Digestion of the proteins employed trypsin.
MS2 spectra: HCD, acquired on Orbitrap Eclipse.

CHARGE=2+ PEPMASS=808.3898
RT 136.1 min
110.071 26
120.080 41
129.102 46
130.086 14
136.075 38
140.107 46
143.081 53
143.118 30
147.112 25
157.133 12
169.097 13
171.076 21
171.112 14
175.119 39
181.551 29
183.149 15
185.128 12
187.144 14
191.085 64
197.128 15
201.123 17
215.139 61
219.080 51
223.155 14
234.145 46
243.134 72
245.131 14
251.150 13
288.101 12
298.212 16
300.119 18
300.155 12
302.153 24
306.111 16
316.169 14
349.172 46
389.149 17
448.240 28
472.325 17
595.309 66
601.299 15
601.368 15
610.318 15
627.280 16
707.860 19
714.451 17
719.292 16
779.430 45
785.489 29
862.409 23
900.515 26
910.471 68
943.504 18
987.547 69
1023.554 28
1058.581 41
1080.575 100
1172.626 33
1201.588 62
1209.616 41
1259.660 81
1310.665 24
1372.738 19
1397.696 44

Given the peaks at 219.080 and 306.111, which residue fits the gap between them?
With a residue mass of 87.032, serine (S) matches the gap of 87.031.

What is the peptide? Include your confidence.
SMSTEGLMK[+56.0262]FVDSK (90%)

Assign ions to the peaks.
147.11  y1 +K
234.15  y2 +S
349.17  y3 +D
448.24  y4 +V
595.31  y5 +F
779.43  y6 +K[+56.0262]
910.47  y7 +M
1023.55  y8 +L
1080.58  y9 +G
1209.62  y10 +E
1310.67  y11 +T
1397.70  y12 +S
219.08  b2 +SM
306.11  b3 +S
129.10  y1-H2O
130.09  y1-NH3
288.10  b3-H2O
389.15  b4-H2O
191.09  a2
300.16  internal-EGL
302.15  internal-GLM
120.08  F immonium

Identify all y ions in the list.
y1, y2, y3, y4, y5, y6, y7, y8, y9, y10, y11 and y12.